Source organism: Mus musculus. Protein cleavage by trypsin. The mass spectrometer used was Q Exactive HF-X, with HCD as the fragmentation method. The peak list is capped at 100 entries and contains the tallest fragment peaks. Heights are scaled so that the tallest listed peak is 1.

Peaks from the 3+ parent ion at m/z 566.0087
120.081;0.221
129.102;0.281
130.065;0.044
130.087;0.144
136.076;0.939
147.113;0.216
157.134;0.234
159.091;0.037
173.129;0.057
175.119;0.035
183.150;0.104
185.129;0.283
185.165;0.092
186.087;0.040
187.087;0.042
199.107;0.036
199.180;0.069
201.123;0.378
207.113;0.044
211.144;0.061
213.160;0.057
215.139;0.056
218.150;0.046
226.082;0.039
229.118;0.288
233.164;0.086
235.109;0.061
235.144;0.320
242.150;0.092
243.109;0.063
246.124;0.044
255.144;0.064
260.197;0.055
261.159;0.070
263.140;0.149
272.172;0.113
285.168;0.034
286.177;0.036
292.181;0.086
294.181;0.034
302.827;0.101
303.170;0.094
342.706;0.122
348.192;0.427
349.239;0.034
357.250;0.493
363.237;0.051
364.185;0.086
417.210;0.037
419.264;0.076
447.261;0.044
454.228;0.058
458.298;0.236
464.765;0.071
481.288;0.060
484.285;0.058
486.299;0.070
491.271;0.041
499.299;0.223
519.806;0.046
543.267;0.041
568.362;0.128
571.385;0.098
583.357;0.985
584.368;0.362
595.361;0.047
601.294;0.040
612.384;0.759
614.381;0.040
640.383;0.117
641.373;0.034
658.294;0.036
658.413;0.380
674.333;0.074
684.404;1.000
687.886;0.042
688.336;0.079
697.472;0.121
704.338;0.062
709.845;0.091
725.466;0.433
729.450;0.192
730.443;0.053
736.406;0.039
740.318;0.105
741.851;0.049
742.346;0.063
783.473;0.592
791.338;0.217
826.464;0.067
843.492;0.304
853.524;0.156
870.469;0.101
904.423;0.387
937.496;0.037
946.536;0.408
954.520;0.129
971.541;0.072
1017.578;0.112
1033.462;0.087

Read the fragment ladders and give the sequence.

Taking the precursor at m/z 566.0087 with its charge of 3+, we get a neutral mass of 1695.004 Da.

y fragments, read from the C-terminus, starting with one water and one proton (19.018):
y1 147.113: +128.095 = K
y2 260.197: +113.084 = L/I
y3 357.250: +97.053 = P
y4 458.298: +101.048 = T
y5 571.385: +113.087 = L/I
y6 658.413: +87.028 = S
y7 729.450: +71.037 = A
y8 843.492: +114.042 = N
Delta mass, final y ion to intact peptide (MH+): 852.52 = a gap, not read here

From a start of one proton (1.007), the b ions read from the N-terminal end:
b2 285.168: +284.161 = perhaps Q + R (order unknown)
b4 499.299: +214.131 = perhaps L/I + T (order unknown)
b5 612.384: +113.085 = L/I
b6 725.466: +113.082 = L/I
b7 853.524: +128.058 = Q

From these steps alone: {284.161}{214.131}LLQNASLTPLK. Each L may be isoleucine.

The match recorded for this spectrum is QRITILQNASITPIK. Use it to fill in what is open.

Gap 284.161 -> QR (284.160)
Gap 214.131 -> IT (214.132)
Total: 1695.004 Da calculated, 1695.004 Da from the precursor.

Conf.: high, 99%
Fragment assignments:
129.102 y1-H2O
130.087 y1-NH3
147.113 y1
260.197 y2
285.168 b2
357.250 y3
363.237 b6++
458.298 y4
481.288 b4-H2O
484.285 b8++
499.299 b4
519.806 b9++
571.385 y5
595.361 b5-NH3
612.384 b5
641.373 y12-NH3++
658.413 y6
697.472 a6
725.466 b6
729.450 y7
826.464 y8-NH3
843.492 y8
853.524 b7
954.520 y9-NH3
Likely interfering peptide: LAYVTPTIPR, charge 2, m/z 565.83; its peaks: y1 175.119, b2 185.129, y2 272.172, b3 348.192, b4 447.261, y5 583.357, y6 684.404, y7 783.473, y8 946.536, y9 1017.578